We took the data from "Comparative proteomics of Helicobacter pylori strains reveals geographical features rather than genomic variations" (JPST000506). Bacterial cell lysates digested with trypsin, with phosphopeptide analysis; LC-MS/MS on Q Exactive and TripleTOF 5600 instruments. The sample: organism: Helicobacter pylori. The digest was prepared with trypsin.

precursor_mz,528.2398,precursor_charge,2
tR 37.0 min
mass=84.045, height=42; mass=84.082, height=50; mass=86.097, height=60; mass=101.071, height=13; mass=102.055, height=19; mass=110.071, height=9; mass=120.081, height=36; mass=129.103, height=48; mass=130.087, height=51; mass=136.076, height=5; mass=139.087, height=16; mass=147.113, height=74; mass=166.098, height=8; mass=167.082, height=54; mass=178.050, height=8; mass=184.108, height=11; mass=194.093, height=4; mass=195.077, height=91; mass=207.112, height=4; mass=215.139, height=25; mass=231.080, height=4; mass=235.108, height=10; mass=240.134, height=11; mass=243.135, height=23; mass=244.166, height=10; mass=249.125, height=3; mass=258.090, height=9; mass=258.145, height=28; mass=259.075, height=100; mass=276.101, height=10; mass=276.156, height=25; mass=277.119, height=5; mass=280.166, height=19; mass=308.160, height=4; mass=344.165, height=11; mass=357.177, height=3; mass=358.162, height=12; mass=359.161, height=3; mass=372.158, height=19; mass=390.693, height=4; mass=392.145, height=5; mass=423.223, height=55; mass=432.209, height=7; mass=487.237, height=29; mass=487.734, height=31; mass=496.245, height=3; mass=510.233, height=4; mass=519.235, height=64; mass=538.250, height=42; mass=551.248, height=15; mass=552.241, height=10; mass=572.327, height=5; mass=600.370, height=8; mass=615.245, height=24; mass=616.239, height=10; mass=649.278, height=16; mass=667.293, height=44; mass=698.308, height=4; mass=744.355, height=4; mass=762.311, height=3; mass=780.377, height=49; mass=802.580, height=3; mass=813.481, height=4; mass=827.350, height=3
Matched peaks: 147.113: y1, 276.156: y2, 423.223: y3, 538.250: y4, 667.293: y5, 780.377: y6, 390.693: y6^2+, 276.101: b2, 129.103: y1-H2O, 130.087: y1-NH3, 258.145: y2-H2O, 649.278: y5-H2O, 258.090: b2-H2O, 259.075: b2-NH3, 372.158: b3-NH3, 615.245: b5-H2O, 762.311: b6-H2O, 101.071: a1, 519.235: precursor-H2O^2+, 215.139: internal LE-CO, 243.135: internal LE, 249.125: internal FE-CO, 277.119: internal FE, 358.162: internal LED, 392.145: internal EDF, 84.045: Imm-E-H2O, 84.082: Imm-K-NH3, 86.097: Imm-L/I, 102.055: Imm-E, 120.081: Imm-F
Plausible peptides:
1. QM(+15.99)LEDFEK (secure)
Monoisotopic mass: 1054.4641 Da; Precursor mass error: +0.9 ppm; Intensity explained: 69%; Bond coverage: 6 of 7; Taxon: Helicobacter pylori; Precursor neutral mass: 1054.465 Da